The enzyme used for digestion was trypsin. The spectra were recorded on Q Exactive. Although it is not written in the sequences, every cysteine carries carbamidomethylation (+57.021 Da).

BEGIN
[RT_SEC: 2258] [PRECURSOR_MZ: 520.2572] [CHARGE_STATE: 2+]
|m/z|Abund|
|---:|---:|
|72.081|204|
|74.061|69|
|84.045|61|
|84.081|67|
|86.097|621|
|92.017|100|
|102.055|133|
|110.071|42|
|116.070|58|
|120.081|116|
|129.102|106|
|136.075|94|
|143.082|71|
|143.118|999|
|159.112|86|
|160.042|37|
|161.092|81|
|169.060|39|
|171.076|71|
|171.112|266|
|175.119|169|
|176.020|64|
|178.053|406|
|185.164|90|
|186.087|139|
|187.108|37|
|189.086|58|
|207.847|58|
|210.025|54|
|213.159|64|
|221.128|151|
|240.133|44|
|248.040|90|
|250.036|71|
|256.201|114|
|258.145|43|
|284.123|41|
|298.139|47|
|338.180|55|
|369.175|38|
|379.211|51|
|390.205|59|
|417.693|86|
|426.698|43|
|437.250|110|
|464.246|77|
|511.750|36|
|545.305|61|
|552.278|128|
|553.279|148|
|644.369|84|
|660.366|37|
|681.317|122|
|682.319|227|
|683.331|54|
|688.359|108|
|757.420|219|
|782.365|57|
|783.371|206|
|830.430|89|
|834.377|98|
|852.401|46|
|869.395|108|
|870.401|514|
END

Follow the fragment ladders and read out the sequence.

Precursor m/z 520.2572, charge 2+, neutral mass 1038.500 Da.

Start at 19.018 (water plus a proton) and follow the y series from the C-terminus:
y1 175.119: +156.101 = R
y2 338.180: +163.061 = Y
y3 437.250: +99.070 = V
y4 552.278: +115.028 = D
y5 681.317: +129.039 = E
y6 782.365: +101.048 = T
y7 869.395: +87.030 = S
Gap from the last y ion to MH+: 170.11 = a gap, perhaps A + V, or G + L/I

We read the b series from the N-terminus, starting from a proton (1.007):
b2 171.112: +170.105 = a gap, perhaps A + V, or G + L/I
b3 258.145: +87.033 = S

What the steps support is {170.105}STEDVYR; they leave the rest open.

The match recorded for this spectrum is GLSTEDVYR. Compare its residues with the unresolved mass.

170.105: GL, 170.106 by calculation
The peptide's calculated mass is 1038.498 Da.

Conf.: very high, 99%
Peak assignments:
143.12 a2
86.10 immonium L/I
171.11 b2
72.08 immonium V
175.12 y1
102.06 immonium E
552.28 y4
681.32 y5
437.25 y3
869.40 y7
136.08 immonium Y
74.06 immonium T
84.05 immonium E-18
782.37 y6
338.18 y2
240.13 b3-18
258.15 b3